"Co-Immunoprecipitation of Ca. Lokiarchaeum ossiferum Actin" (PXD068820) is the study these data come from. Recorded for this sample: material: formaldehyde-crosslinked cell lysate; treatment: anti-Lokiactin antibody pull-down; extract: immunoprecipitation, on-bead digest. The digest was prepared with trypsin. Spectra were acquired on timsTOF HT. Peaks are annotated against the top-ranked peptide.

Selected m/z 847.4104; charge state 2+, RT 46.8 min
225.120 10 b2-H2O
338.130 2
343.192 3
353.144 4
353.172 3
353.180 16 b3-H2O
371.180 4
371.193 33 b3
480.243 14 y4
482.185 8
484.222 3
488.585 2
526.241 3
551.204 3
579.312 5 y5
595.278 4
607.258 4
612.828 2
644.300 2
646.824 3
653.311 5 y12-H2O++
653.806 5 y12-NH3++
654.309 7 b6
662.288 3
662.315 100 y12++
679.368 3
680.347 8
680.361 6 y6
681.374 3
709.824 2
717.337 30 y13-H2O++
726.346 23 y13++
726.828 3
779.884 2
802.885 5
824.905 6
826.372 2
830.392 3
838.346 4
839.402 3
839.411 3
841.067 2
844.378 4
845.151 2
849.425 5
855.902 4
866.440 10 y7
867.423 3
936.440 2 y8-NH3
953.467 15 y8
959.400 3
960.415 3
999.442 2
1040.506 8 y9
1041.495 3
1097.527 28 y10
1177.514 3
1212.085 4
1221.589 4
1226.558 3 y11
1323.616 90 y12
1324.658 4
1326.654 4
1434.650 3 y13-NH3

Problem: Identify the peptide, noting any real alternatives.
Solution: ELQPEGSSWTVDFAK, very high, 99%

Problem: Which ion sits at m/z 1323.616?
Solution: m/z 1323.616, ion y12, the last 12 residues (PEGSSWTVDFAK), charge 1+.

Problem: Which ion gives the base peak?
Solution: The m/z 662.315 peak is y12++, meaning the last 12 residues (PEGSSWTVDFAK), charge 2+.

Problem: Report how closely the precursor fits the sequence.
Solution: Theory gives m/z 847.4070; the error is then +4.0 ppm.